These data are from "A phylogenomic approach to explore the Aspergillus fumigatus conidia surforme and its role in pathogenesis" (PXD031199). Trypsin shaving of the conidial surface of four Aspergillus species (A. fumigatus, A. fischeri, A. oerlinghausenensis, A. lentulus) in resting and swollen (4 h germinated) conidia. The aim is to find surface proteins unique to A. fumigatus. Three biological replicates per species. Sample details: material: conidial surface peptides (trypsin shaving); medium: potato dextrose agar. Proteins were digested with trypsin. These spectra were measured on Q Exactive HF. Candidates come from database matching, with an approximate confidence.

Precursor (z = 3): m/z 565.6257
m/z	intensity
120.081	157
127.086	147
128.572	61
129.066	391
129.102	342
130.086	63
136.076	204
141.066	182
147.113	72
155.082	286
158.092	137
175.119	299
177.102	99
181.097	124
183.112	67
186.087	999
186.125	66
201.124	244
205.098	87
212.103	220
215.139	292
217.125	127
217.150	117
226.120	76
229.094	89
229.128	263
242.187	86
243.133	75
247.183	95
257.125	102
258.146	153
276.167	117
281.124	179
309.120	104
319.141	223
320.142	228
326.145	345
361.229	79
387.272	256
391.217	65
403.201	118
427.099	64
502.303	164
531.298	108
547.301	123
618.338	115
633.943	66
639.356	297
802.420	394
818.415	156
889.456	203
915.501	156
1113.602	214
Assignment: AGGAPGGNPTLYHDLVR
How sure: almost certain, 99%
Modifications: none | Calculated mass: 1693.8536 Da | Precursor mass error: +1.0 ppm | Share of listed intensity explained: 48% | Observed mass: 1693.855 Da | Stretches of unproven order: A1-G2, P5-N8, P9-T10, L15-V16
Peak annotations:
- b2, 129.066
- immonium Y, 136.076
- a3, 158.092
- y1, 175.119
- b3, 186.087
- int. PGG, 212.103
- int. GAP, 226.120
- int. GGN, 229.094
- a4, 229.128
- b4, 257.125
- int. PGGN, 326.145
- y3, 387.272
- y4, 502.303
- y5, 639.356
- y6, 802.420
- y7, 915.501
- y9, 1113.602
Probably co-isolated: ELAAEAAAVMR (2+, m/z 566.29): b2 243.133, y5 547.301, y6 618.338, y8 818.415, y9 889.456